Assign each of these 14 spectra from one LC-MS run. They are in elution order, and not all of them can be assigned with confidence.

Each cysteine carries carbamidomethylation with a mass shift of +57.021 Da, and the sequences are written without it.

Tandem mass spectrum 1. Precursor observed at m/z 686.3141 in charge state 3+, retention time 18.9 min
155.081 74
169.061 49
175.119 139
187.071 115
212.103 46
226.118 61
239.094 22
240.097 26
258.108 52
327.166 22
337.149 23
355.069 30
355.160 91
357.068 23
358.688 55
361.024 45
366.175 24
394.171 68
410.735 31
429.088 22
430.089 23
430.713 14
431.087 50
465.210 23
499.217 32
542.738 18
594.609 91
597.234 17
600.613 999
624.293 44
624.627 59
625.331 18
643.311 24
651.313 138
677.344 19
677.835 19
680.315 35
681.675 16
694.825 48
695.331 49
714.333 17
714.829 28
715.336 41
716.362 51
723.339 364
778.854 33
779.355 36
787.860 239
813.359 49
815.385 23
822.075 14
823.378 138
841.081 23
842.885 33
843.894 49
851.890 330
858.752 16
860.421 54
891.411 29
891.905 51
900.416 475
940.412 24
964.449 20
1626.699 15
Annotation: 175.119 = y1 +R, 716.362 = y7, 358.688 = y7^2, 860.421 = y9 +GS, 430.713 = y9^2, 651.313 = y13^2, 694.825 = y14^2 +S, 723.339 = y15^2 +G, 787.860 = y16^2 +E, 823.378 = y17^2 +A, 851.890 = y18^2 +G, 900.416 = y19^2 +P, 600.613 = y19^3, 624.293 = y20^3 +A, 964.449 = y21^2 +G, 187.071 = b2 +EG, 258.108 = b3 +A, 355.160 = b4 +P, 714.333 = y15-18^2, 714.829 = y15-17^2, 778.854 = y16-18^2, 842.885 = y18-18^2, 891.411 = y19-18^2, 891.905 = y19-17^2, 169.061 = b2-18, 240.097 = b3-18, 337.149 = b4-18, 394.171 = b5-18, 465.210 = b6-18, 327.166 = a4, 680.315 = precursor-18^3, 155.081 = int PG, 226.118 = int GAP, 499.217 = int PGAEGS, 624.627 = y20^3+i, 695.331 = y14^2+i, 715.336 = y15-17^2+i, 779.355 = y16-18^2+i
Candidate sequences:
* EGAPGAEGSP[Oxidation]GRDGSP[Oxidation]GAKGDR (confidence 70%)
* none of these (confidence 30%)
Neutral mass: 2055.920 Da

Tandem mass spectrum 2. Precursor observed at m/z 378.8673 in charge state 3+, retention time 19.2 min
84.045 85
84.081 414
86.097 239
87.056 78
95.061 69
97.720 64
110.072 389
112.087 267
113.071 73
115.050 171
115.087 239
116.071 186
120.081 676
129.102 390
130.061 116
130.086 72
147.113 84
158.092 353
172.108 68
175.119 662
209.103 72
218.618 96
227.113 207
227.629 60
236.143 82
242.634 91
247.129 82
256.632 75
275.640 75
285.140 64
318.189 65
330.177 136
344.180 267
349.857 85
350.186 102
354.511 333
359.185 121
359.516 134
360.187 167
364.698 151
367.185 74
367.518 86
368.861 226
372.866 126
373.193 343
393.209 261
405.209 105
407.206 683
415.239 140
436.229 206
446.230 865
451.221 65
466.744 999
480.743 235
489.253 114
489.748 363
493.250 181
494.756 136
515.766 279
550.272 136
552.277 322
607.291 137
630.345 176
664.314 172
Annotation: 175.119 = y1 +R, 436.229 = y4 +GGF, 218.618 = y4^2, 493.250 = y5 +G, 247.129 = y5^2, 550.272 = y6 +G, 275.640 = y6^2, 607.291 = y7 +G, 664.314 = y8 +G, 446.230 = y10^2 +GR[Methyl], 349.857 = y11^3 +R, 236.143 = b4^2, 350.186 = b8^2, 407.206 = b10^2 +GG, 480.743 = b11^2 +F, 158.092 = y1-17, 515.766 = y11-17^2, 227.113 = b2-17, 227.629 = b4-17^2, 372.866 = precursor-18^3, 373.193 = precursor-17^3, 87.056 = int GG-28, 115.050 = int GG, 112.087 = immonium R-17, 120.081 = immonium F
Candidate sequences:
* SRGR[Methyl]GGGGGGFR (confidence 90%)
PTMs: methylation on R4
Chemical formula: C45H75N21O14
Theoretical neutral mass: 1133.5802 Da
Explained intensity: 47%
Taxon: Homo sapiens
Neutral mass: 1133.580 Da

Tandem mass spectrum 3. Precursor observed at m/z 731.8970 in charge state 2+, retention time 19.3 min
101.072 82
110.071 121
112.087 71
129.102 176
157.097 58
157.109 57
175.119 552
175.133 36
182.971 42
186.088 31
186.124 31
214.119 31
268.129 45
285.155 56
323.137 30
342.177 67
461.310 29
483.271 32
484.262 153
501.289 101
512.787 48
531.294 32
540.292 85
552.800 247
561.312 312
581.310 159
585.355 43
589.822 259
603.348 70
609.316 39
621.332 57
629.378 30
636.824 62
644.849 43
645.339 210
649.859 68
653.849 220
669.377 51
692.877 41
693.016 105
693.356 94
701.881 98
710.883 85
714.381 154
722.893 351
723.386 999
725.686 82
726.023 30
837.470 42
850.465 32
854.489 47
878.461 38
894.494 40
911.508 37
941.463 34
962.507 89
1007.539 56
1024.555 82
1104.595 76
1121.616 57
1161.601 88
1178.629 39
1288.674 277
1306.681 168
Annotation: 175.119 = y1 +R, 501.289 = y4 +P[Oxidation]GR, 629.378 = y5 +K, 854.489 = y8 +PAG, 911.508 = y9 +G, 1024.555 = y10 +P[Oxidation], 512.787 = y10^2, 1121.616 = y11 +P, 561.312 = y11^2, 1178.629 = y12 +G, 589.822 = y12^2, 1306.681 = y13 +Q, 653.849 = y13^2, 157.097 = b2 +GV, 285.155 = b3 +Q, 342.177 = b4 +G, 962.507 = b11, 1288.674 = b14 +P[Oxidation]GR, 644.849 = b14^2, 157.109 = y1-18, 484.262 = y4-17, 669.377 = y6-17, 837.470 = y8-17, 894.494 = y9-17, 1007.539 = y10-17, 1104.595 = y11-17, 552.800 = y11-17^2, 1161.601 = y12-17, 581.310 = y12-17^2, 645.339 = y13-17^2, 268.129 = b3-17, 129.102 = a2, 722.893 = precursor-18^2, 723.386 = precursor-17^2, 186.088 = int QG, 186.124 = int GK, 101.072 = immonium Q, 112.087 = immonium R-17
Candidate sequences:
* GVQGPP[Oxidation]GPAGKP[Oxidation]GRR (confidence 75%)
* none of these (confidence 25%)
Neutral mass: 1461.779 Da

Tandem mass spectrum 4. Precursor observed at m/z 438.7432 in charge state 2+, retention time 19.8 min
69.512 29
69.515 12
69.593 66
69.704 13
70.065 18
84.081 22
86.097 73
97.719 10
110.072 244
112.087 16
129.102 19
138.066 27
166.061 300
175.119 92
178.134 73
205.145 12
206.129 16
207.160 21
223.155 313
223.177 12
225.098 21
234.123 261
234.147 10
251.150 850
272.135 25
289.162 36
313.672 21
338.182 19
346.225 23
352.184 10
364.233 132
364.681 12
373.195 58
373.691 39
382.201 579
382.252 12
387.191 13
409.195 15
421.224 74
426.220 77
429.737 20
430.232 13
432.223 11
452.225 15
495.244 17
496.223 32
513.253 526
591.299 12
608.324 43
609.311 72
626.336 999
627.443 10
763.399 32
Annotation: 175.119 = y1 +R, 289.162 = y2 +N, 426.220 = y3 +H, 513.253 = y4 +S, 626.336 = y5 +L, 313.672 = y5^2, 763.399 = y6 +H, 382.201 = y6^2, 251.150 = b2 +LH, 364.233 = b3 +L, 272.135 = y2-17, 409.195 = y3-17, 495.244 = y4-18, 496.223 = y4-17, 608.324 = y5-18, 609.311 = y5-17, 373.195 = y6-18^2, 373.691 = y6-17^2, 346.225 = b3-18, 223.155 = a2, 429.737 = precursor-18^2, 430.232 = precursor-17^2, 225.098 = int SH, 338.182 = int HLS, 452.225 = int LSHN, 86.097 = immonium L/I, 110.072 = immonium H, 112.087 = immonium R-17
Candidate sequences:
* LHLSHNR (confidence 99%)
PTMs: none
Chemical formula: C37H61N15O10
Theoretical neutral mass: 875.4726 Da
Explained intensity: 80%
Taxon: Homo sapiens
Neutral mass: 875.472 Da

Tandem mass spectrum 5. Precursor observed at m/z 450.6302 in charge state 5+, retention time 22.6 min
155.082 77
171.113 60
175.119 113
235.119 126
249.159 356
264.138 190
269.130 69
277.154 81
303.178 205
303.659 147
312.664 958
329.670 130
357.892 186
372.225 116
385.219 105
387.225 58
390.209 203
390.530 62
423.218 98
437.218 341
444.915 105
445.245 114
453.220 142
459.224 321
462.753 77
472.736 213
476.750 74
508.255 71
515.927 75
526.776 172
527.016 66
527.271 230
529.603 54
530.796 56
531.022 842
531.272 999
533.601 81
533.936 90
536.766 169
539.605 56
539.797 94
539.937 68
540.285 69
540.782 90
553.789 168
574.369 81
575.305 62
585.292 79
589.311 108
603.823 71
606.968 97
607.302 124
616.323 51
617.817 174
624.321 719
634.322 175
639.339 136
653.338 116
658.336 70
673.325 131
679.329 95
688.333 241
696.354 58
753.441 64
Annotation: 175.119 = y1 +R, 303.178 = y3 +GA, 437.218 = y9^2, 472.736 = y10^2 +A, 508.255 = y11^2 +A, 536.766 = y12^2 +G, 585.292 = y13^2 +P, 390.530 = y13^3, 540.782 = b11^2, 589.311 = b12^2 +P, 617.817 = b13^2 +G, 653.338 = b14^2 +A
Candidate sequences:
* GAP[Oxidation]GERGRP[Oxidation]GLPGAAGARGNDGAR (confidence 35%)
* none of these (confidence 65%)
Neutral mass: 2248.115 Da

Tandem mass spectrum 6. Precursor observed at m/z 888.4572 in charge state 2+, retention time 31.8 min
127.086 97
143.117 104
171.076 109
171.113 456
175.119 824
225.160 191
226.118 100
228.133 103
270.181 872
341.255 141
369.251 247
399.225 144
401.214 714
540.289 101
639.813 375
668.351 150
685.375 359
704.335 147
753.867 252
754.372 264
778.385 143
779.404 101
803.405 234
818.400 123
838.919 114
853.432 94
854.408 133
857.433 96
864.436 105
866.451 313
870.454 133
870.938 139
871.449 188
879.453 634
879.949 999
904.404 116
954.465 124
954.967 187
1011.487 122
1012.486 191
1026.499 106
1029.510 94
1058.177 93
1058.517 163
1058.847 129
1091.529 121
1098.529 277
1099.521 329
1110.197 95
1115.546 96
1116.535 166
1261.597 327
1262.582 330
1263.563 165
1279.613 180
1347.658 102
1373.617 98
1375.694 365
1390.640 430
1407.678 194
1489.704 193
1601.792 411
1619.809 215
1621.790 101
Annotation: 175.119 = y1 +R, 401.214 = y3 +PE, 685.375 = y5 +QR, 871.449 = y7 +GQ[Deamidated], 1029.510 = y9 +GT, 1116.535 = y10 +S, 1279.613 = y11 +Y, 1407.678 = y12 +Q, 704.335 = y12^2, 753.867 = y13^2 +V, 803.405 = y14^2 +V, 838.919 = y15^2 +A, 171.113 = b2 +VA, 270.181 = b3 +V, 369.251 = b4 +V, 1091.529 = b11, 1375.694 = b13 +QR, 1601.792 = b15 +PE, 540.289 = y4-17, 668.351 = y5-17, 853.432 = y7-18, 854.408 = y7-17, 954.465 = y8-18, 1011.487 = y9-18, 1012.486 = y9-17, 1098.529 = y10-18, 1099.521 = y10-17, 1261.597 = y11-18, 1262.582 = y11-17, 1390.640 = y12-17, 1489.704 = y13-17, 143.117 = a2, 341.255 = a4, 879.453 = precursor-18^2, 879.949 = precursor-17^2, 228.133 = int VQ, 754.372 = y13^2+i
Candidate sequences:
* VAVVQYSGTGQ[Deamidated]QRPER (confidence 75%)
* VAVVQ[Deamidated]YSGTGQQRPER (confidence 15%)
Taxon: Homo sapiens
Neutral mass: 1774.900 Da

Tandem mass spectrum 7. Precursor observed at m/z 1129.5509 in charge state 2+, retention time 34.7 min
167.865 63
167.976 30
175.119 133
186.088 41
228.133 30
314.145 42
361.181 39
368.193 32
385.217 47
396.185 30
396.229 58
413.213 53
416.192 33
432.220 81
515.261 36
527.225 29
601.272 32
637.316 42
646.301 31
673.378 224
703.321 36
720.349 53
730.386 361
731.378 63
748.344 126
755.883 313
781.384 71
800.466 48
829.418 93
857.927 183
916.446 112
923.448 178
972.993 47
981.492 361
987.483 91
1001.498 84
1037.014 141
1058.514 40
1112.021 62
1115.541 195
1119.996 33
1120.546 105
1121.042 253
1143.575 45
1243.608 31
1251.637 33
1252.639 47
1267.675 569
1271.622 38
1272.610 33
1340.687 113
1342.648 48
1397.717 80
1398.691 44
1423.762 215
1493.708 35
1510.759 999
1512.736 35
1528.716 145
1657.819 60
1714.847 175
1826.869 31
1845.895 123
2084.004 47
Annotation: 175.119 = y1 +R, 361.181 = y3 +GE, 432.220 = y4 +A, 730.386 = y7 +P[Oxidation]GK, 916.446 = y9 +GE, 987.483 = y10 +A, 1058.514 = y11 +A, 1115.541 = y12 +G, 1340.687 = y14 +PK, 1397.717 = y15 +G, 1510.759 = y16 +P[Oxidation], 755.883 = y16^2, 1657.819 = y17 +F, 829.418 = y17^2, 1714.847 = y18 +G, 857.927 = y18^2, 1845.895 = y19 +M, 923.448 = y19^2, 972.993 = y20^2 +V, 1001.498 = y21^2 +G, 1037.014 = y22^2 +A, 186.088 = b2 +GQ, 314.145 = b4 +AG, 413.213 = b5 +V, 601.272 = b7 +MG, 748.344 = b8 +F, 1143.575 = b12, 1271.622 = b14 +GA, 1342.648 = b15 +A, 1528.716 = b17 +GE, 1826.869 = b20 +P[Oxidation]GK, 2084.004 = b23 +AGE, 396.185 = b5-17, 527.225 = b6-17, 385.217 = a5, 720.349 = a8, 1120.546 = precursor-18^2, 1121.042 = precursor-17^2, 228.133 = int AGV
Candidate sequences:
* GQAGVMGFP[Oxidation]GPKGAAGEP[Oxidation]GKAGER (confidence 75%)
* none of these (confidence 25%)
Neutral mass: 2257.087 Da

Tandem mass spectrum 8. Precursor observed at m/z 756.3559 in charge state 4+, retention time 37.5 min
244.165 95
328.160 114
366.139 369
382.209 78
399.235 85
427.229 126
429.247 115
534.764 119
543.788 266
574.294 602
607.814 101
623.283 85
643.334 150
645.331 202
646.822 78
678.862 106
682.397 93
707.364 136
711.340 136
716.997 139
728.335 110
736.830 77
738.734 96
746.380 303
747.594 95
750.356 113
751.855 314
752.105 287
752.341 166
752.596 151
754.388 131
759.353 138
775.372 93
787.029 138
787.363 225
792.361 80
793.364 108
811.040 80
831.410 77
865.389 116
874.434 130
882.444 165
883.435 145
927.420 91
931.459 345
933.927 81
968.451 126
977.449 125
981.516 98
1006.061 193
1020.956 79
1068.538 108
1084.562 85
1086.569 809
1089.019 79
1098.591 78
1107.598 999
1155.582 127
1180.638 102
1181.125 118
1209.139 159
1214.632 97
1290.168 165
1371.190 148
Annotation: 574.294 = y6, 645.331 = y7 +A, 746.380 = y8 +T, 874.434 = y9 +Q, 931.459 = y10 +G, 534.764 = y11^2 +H, 736.830 = y15^2, 865.389 = y17^2 +EQ, 933.927 = y18^2 +H, 1020.956 = y20^2 +SS, 811.040 = y23^3 +YQV, 754.388 = b6, 882.444 = b7 +Q, 981.516 = b8 +V, 1068.538 = b9 +S, 1155.582 = b10 +S, 646.822 = b11^2 +H, 711.340 = b12^2 +E, 775.372 = b13^2 +Q, 977.449 = b17^2, 759.353 = b20^3 +HGQ, 728.335 = y15-17^2, 792.361 = y16-17^2, 968.451 = b17-18^2, 751.855 = precursor-17^4, 752.105 = precursor-17^4+i
Candidate sequences:
* SRSFLYQVSSHEQSESTHGQTAPSTGGR isolated at M+1 (confidence 99%)
PTMs: none
Chemical formula: C125H193N41O47
Theoretical neutral mass: 3020.3973 Da
Explained intensity: 40%
Taxon: Homo sapiens
Neutral mass: 3021.394 Da (M+1 peak)

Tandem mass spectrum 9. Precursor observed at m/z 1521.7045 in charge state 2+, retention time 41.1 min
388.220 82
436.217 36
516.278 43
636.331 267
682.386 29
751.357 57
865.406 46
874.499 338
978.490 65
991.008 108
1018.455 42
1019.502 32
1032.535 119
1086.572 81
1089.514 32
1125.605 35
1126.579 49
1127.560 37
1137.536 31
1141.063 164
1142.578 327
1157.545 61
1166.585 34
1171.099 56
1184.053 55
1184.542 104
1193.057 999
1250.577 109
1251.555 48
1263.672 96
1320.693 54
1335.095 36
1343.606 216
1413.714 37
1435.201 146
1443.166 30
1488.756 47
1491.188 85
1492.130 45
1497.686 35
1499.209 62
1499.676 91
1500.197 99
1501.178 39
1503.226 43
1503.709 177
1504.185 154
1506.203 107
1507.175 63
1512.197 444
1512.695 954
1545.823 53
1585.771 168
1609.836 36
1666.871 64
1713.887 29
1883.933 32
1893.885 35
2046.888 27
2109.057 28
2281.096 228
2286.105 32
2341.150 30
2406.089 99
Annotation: 436.217 = y4, 636.331 = y6 +VT, 751.357 = y7 +D, 1157.545 = y22^2, 1193.057 = y23^2 +A, 1250.577 = y24^2 +D, 1343.606 = y26^2 +GE, 865.406 = b8, 978.490 = b9 +L, 2406.089 = b23, 2046.888 = y20-17, 1184.053 = y23-18^2, 1184.542 = y23-17^2, 1335.095 = y26-17^2, 1497.686 = b14-17, 1512.197 = precursor-18^2, 1512.695 = precursor-17^2
Candidate sequences:
* LLEGEDAHLSSSQFSSGSQSSRDVTSSSR isolated at M+1 (confidence 90%)
PTMs: none
Chemical formula: C122H197N39O52
Theoretical neutral mass: 3040.3970 Da
Explained intensity: 49%
Taxon: Homo sapiens
Neutral mass: 3041.394 Da (M+1 peak)

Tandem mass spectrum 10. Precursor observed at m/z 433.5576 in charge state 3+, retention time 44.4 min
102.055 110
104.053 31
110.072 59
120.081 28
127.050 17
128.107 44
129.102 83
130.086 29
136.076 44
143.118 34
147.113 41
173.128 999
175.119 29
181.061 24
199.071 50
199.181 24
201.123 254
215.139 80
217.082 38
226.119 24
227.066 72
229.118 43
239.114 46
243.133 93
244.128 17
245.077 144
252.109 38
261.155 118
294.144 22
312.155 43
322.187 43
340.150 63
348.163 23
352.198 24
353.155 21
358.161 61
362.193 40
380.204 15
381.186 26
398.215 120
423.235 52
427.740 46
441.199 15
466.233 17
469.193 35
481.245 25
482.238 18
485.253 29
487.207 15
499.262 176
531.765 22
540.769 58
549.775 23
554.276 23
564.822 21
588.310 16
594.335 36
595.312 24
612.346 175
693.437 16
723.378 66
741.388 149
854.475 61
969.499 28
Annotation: 147.113 = y1 +K, 261.155 = y2 +N, 398.215 = y3 +H, 499.262 = y4 +T, 612.346 = y5 +L, 741.388 = y6 +Q[Deamidated], 854.475 = y7 +L, 427.740 = y7^2, 969.499 = y8 +D, 485.253 = y8^2, 549.775 = y9^2 +E, 201.123 = b2 +SL, 129.102 = y1-18, 130.086 = y1-17, 244.128 = y2-17, 380.204 = y3-18, 381.186 = y3-17, 482.238 = y4-17, 594.335 = y5-18, 723.378 = y6-18, 362.193 = y6-18^2, 540.769 = y9-18^2, 312.155 = b3-18, 173.128 = a2, 215.139 = int LT, 217.082 = int ED-28, 227.066 = int ED-18, 229.118 = int DL, 239.114 = int TH, 243.133 = int LE, 245.077 = int ED, 252.109 = int HN, 340.150 = int LED-18, 352.198 = int LTH, 353.155 = int THN, 358.161 = int LED, 487.207 = int EDLQ[Deamidated], 102.055 = immonium E, 110.072 = immonium H
Candidate sequences:
* SLEDLQ[Deamidated]LTHNK (confidence 99%)
PTMs: deamidation on Q6
Chemical formula: C55H91N15O21
Theoretical neutral mass: 1297.6514 Da
Explained intensity: 84%
Taxon: Homo sapiens
Neutral mass: 1297.651 Da

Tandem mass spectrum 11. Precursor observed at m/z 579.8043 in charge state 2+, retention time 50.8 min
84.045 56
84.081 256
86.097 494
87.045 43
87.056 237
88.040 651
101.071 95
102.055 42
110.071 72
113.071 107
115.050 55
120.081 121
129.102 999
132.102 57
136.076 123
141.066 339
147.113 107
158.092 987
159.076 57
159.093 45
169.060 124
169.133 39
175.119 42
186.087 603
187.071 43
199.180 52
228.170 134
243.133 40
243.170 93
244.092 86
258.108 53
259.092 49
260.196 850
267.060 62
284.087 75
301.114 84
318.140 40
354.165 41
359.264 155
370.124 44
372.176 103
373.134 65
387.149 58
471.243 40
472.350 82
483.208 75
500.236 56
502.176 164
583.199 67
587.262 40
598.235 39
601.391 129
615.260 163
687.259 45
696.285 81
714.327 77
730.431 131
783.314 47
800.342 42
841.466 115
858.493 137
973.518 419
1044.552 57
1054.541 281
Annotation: 132.102 = y1 +I, 260.196 = y2 +K, 359.264 = y3 +V, 472.350 = y4 +L, 601.391 = y5 +E, 730.431 = y6 +E, 858.493 = y7 +Q, 973.518 = y8 +D, 1044.552 = y9 +A, 186.087 = b2 +NA, 301.114 = b3 +D, 687.259 = b6 +QEE, 800.342 = b7 +L, 243.170 = y2-17, 841.466 = y7-17, 169.060 = b2-17, 284.087 = b3-17, 783.314 = b7-17, 87.056 = a1, 158.092 = a2, 159.076 = int AD-28, 187.071 = int AD, 228.170 = int VK, 243.133 = int EL, 244.092 = int DQ, 258.108 = int QE, 259.092 = int EE, 354.165 = int EEL-18, 372.176 = int EEL, 373.134 = int DQE, 387.149 = int QEE, 471.243 = int EELV, 500.236 = int QEEL, 502.176 = int DQEE, 84.045 = immonium E-18, 84.081 = immonium K-17, 86.097 = immonium L/I, 88.040 = immonium D, 101.071 = immonium Q, 102.055 = immonium E
Candidate sequences:
* NADQEELVKI (confidence 99%)
PTMs: none
Chemical formula: C49H83N13O19
Theoretical neutral mass: 1157.5928 Da
Explained intensity: 69%
Taxon: Homo sapiens
Neutral mass: 1157.594 Da

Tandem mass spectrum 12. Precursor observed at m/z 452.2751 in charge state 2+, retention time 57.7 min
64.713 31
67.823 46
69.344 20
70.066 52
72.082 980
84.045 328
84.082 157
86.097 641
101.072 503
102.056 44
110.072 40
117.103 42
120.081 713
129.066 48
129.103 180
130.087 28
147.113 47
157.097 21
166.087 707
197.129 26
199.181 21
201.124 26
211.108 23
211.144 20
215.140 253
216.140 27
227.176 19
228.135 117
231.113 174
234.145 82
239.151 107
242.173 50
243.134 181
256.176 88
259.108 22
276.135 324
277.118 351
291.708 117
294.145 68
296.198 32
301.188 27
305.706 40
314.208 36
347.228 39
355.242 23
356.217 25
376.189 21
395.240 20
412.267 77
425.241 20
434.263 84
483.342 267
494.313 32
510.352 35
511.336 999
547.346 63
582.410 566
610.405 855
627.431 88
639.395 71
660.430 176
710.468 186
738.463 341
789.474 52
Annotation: 166.087 = y1 +F, 294.145 = y2 +Q, 256.176 = b2 +VR, 355.242 = b3 +V, 412.267 = b4 +G, 511.336 = b5 +V, 610.405 = b6 +V, 305.706 = b6^2, 738.463 = b7 +Q, 276.135 = y2-18, 277.118 = y2-17, 376.189 = y3-17, 239.151 = b2-17, 395.240 = b4-17, 494.313 = b5-17, 483.342 = a5, 582.410 = a6, 710.468 = a7, 129.103 = int VG-28, 157.097 = int VG, 228.135 = int VQ, 72.082 = immonium V, 84.045 = immonium Q-17, 101.072 = immonium Q, 120.081 = immonium F
Candidate sequences:
* VRVGVVQF (confidence 99%)
PTMs: none
Chemical formula: C42H70N12O10
Theoretical neutral mass: 902.5338 Da
Explained intensity: 73%
Taxon: Homo sapiens
Neutral mass: 902.536 Da

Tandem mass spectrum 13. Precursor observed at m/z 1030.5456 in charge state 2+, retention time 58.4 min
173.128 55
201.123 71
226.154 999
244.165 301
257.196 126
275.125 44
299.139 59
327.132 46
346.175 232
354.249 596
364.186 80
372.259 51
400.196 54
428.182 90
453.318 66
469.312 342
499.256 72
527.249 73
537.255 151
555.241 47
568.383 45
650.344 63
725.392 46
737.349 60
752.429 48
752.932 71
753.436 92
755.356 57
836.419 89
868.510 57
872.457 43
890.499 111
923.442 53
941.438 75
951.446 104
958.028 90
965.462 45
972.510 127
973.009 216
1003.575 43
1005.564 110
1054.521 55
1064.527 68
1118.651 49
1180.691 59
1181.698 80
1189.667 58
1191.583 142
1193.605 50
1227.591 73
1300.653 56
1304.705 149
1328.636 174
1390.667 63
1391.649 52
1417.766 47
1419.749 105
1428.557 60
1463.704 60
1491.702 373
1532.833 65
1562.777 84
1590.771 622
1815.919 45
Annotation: 244.165 = y2 +KP, 372.259 = y3 +K, 469.312 = y4 +P, 568.383 = y5 +V, 868.510 = y7 +HY, 1005.564 = y8 +H, 1118.651 = y9 +I, 1419.749 = y11 +DW, 1532.833 = y12 +L, 201.123 = b2 +VT, 364.186 = b3 +Y, 527.249 = b4 +Y, 755.356 = b6 +LD, 941.438 = b7 +W, 1054.521 = b8 +I, 1191.583 = b9 +H, 1328.636 = b10 +H, 1491.702 = b11 +Y, 1590.771 = b12 +V, 1815.919 = b14 +PK, 972.510 = b15^2 +K, 226.154 = y2-18, 354.249 = y3-18, 346.175 = b3-18, 737.349 = b6-18, 173.128 = a2, 499.256 = a4, 1300.653 = a10, 1463.704 = a11, 1562.777 = a12, 257.196 = int KK, 275.125 = int HH, 299.139 = int YY-28, 327.132 = int YY, 400.196 = int HYV, 428.182 = int TYY, 453.318 = int VPKK, 537.255 = int HHYV, 555.241 = int YYLD, 973.009 = b15^2+i
Candidate sequences:
* VTYYLDWIHHYVPKKP isolated at M+1 (confidence 99%)
PTMs: none
Chemical formula: C102H143N23O23
Theoretical neutral mass: 2058.0727 Da
Explained intensity: 79%
Neutral mass: 2059.077 Da (M+1 peak)

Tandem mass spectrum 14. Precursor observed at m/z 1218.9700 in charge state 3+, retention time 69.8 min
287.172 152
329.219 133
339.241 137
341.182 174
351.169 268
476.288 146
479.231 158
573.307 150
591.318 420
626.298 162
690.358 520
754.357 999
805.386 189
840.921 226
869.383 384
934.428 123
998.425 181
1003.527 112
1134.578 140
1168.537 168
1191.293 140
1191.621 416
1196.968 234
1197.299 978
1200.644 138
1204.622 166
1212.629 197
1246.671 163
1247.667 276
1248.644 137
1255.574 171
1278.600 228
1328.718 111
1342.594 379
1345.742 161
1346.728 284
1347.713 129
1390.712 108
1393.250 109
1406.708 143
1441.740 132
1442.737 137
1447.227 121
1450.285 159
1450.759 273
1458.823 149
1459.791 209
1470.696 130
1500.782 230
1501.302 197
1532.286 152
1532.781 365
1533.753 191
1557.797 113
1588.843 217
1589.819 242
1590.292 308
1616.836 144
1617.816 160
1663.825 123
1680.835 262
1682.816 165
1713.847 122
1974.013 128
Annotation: 351.169 = y3 +GM[Oxidation]K, 479.231 = y4 +Q, 626.298 = y5 +F, 754.357 = y7 +GA, 869.383 = y8 +N[Deamidated], 998.425 = y9 +E, 1168.537 = y11 +GI, 1255.574 = y12 +S, 1342.594 = y13 +S, 1470.696 = y14 +K, 1680.835 = y16 +PL, 840.921 = y16^2, 1447.227 = y27^2, 1532.286 = y29^2 +GL, 329.219 = b3 +KVT, 476.288 = b4 +F, 1246.671 = b11, 1345.742 = b12 +V, 1458.823 = b13 +I, 1450.285 = b27^2, 287.172 = y3-64, 690.358 = y7-64, 805.386 = y8-64, 934.428 = y9-64, 1278.600 = y13-64, 1616.836 = y16-64, 1663.825 = y16-17, 573.307 = b5-17, 1328.718 = b12-17, 1441.740 = b27-17^2, 1196.968 = precursor-64^3, 1212.629 = precursor-17^3, 339.241 = int PLK, 1197.299 = precursor-64^3+i, 1247.667 = b11+i, 1532.781 = y29^2+i
Candidate sequences:
* KVTFNGLNQMIVIELGTNPLKSSGIEN[Deamidated]GAFQGM[Oxidation]K isolated at M+2 (confidence 90%)
PTMs: deamidation on N27 and oxidation on M33
Chemical formula: C160H262N42O51S2
Theoretical neutral mass: 3651.8641 Da
Explained intensity: 62%
Taxon: Homo sapiens
Neutral mass: 3653.888 Da (M+2 peak)

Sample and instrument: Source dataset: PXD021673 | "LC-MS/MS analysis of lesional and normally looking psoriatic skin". Species sampled: Homo sapiens. Sample details: material: healthy skin; clinical group: healthy volunteer. Protein digestion was performed with trypsin. Instrument used: Q Exactive. Fragmentation used: HCD.